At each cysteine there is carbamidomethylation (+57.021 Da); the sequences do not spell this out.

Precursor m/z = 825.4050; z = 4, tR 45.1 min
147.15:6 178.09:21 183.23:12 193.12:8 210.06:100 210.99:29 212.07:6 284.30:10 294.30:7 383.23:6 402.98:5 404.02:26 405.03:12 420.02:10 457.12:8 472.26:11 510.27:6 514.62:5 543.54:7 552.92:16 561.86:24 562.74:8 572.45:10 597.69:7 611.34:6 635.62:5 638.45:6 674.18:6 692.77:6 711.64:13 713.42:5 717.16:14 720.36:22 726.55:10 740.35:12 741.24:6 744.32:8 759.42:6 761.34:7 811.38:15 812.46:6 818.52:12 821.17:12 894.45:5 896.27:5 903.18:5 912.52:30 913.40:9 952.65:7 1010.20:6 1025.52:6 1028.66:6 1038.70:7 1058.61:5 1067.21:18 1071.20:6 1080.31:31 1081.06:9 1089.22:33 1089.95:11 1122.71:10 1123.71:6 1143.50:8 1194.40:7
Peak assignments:
| m/z | ion |
|---|---|
| 147.15 | y1 +K |
| 284.30 | y2 +H |
| 383.23 | y3 +V |
| 611.34 | y5 +DI |
| 740.35 | y6 +E |
| 811.38 | y7 +A |
| 912.52 | y8 +T |
| 1025.52 | y9 +L |
| 1122.71 | y10 +P |
| 561.86 | y10^2 |
| 510.27 | b5 |
| 638.45 | b6 +K |
| 1028.66 | b9 +FQD |
| 1143.50 | b10 +D |
| 572.45 | b10^2 |
| 952.65 | b17^2 |
| 1010.20 | b18^2 +D |
| 1038.70 | b19^2 +G |
| 1089.22 | b20^2 +T |
| 726.55 | b20^3 |
| 1194.40 | b22^2 +PL |
| 894.45 | y8-18 |
| 1080.31 | b20-18^2 |
| 457.12 | b8^2 or y8^2 |
| 821.17 | prec-18^4 |
| 741.24 | y6 M+1 |
| 812.46 | y7 M+1 |
| 1123.71 | y10 M+1 |
Best hit: SGLDHKFQDDPDGLHQLDGTPLTAEDIVHK
Assignment confidence: near certain
Competing matches: none found
Modified residues: none
Theoretical neutral mass: 3297.5902 Da
Precursor mass error: +0.2 ppm
Matched intensity: 40%
Bond coverage: 16 of 29
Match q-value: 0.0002
From protein: Secretogranin-3 (SCG3, Q8WXD2)
Residues: 125-154
Taxon: Homo sapiens
Observed mass: 3297.591 Da
Residues whose order the peaks leave open: S1-H5, F7-D9, P11-L17, D26-I27

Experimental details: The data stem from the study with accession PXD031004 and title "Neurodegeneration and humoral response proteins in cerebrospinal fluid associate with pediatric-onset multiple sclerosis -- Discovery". The analysed material came from Homo sapiens. The sample: material: cerebrospinal fluid; time: first demyelinating attack. The proteins were cleaved with trypsin. The mass spectrometer was Orbitrap Fusion. Low-resolution MS/MS; allow 0.5 m/z on fragment masses.